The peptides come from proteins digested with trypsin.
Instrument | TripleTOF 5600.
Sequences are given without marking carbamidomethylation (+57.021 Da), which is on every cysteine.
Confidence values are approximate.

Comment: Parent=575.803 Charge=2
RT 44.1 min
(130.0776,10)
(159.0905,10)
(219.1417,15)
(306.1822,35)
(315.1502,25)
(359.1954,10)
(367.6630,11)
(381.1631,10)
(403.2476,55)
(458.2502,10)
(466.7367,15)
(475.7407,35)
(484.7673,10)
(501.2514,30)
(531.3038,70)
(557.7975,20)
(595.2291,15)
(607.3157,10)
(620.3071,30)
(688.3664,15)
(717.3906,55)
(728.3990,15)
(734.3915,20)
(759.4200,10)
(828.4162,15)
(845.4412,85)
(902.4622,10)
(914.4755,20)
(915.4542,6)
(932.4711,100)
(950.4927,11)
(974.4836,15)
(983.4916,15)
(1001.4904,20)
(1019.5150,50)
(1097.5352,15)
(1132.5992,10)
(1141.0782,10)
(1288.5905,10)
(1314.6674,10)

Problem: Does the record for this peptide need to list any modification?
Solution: No, none.

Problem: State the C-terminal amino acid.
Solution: L/I, leucine or isoleucine.

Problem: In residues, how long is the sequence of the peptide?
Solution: 9 amino acid residues.

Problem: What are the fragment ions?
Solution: y5 at 620.31; b3 +RFV at 403.25; b4 +Q at 531.30; b5 +W at 717.39; b5 2+ at 359.20; b6 +Q at 845.44; b7 +S at 932.47; b7 2+ at 466.74; b8 +S at 1019.52; b6-NH3 at 828.42; b7-H2O at 914.48; b7-NH3 at 915.45; b8-H2O at 1001.49; b8-H2O 2+ at 501.25; W immonium at 159.09

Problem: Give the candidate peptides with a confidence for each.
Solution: RFVQWQSSI (prob. 0.99)

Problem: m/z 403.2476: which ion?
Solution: The m/z 403.2476 peak is b3, meaning the first 3 residues (RFV), charge 1+.

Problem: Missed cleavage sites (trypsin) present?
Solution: Yes, 1; the enzyme did not cut after R1.